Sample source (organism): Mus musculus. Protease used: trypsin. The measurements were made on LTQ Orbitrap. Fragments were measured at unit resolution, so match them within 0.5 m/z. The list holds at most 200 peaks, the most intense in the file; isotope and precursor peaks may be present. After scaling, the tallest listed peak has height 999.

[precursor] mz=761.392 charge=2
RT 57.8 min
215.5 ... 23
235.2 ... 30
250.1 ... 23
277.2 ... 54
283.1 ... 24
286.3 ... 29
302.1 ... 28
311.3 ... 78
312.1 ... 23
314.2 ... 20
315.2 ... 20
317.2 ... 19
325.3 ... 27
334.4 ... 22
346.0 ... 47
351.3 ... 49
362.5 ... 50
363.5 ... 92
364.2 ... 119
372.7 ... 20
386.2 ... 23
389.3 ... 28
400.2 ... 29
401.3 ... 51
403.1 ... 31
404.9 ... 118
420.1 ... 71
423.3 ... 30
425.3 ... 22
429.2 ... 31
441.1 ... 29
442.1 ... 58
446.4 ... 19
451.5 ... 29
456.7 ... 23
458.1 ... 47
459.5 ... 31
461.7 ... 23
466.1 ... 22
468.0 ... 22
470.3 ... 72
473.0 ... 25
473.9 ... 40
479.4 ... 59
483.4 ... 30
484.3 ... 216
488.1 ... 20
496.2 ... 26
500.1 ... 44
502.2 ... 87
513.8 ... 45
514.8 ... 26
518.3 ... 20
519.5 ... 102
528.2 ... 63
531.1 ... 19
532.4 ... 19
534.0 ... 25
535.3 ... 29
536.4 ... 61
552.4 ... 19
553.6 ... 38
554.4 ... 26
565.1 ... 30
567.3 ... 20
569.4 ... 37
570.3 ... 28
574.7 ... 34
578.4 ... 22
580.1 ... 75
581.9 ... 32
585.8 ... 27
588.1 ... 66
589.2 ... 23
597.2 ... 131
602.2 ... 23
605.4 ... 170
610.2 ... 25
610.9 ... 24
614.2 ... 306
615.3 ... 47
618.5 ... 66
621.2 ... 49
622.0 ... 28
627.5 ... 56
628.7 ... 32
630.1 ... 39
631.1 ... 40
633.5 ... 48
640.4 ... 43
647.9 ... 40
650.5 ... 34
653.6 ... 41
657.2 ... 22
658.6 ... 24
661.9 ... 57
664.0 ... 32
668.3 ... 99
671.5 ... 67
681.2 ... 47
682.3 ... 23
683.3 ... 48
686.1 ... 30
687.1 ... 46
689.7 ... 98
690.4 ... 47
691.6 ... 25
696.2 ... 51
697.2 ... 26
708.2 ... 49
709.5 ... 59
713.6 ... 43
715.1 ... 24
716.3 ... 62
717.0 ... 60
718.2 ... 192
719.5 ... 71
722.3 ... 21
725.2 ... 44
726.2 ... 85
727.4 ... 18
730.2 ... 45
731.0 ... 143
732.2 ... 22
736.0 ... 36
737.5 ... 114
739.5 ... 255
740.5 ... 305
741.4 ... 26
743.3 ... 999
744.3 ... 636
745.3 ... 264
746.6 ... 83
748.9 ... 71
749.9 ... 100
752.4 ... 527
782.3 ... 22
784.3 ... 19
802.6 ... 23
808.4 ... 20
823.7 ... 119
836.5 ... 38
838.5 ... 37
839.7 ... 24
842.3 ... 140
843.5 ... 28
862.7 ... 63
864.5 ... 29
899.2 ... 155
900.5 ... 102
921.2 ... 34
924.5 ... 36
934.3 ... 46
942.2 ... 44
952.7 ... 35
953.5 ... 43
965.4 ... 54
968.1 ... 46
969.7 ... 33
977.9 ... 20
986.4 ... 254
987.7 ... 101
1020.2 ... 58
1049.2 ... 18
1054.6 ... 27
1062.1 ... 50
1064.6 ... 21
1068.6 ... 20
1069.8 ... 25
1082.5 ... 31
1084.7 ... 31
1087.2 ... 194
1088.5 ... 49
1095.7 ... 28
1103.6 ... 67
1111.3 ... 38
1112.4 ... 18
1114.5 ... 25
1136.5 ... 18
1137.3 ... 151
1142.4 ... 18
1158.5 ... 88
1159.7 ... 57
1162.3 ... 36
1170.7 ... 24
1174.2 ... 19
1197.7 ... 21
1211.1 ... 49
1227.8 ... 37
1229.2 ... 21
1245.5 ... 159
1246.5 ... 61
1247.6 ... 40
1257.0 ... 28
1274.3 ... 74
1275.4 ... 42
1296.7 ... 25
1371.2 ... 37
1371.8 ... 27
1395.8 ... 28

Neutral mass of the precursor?
Neutral mass = 2 × (m/z − 1.00728) = 1520.769 Da.

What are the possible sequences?
YLSATSGVYC(+57.02)GPLK(+6.02), near certain, 99%

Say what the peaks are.
ion	m/z
b3+	364.2
y12-H2O++	614.2
y6-NH3+	726.2
y6-NH3+ isotope	727.4
y6+	743.3
prec-H2O++	752.4
y7+	842.3
y7+ isotope	843.5
y8+	899.2
y9+	986.4
y10+	1087.2
y11+	1158.5
y11+ isotope	1159.7
y12+	1245.5
y12+ isotope	1246.5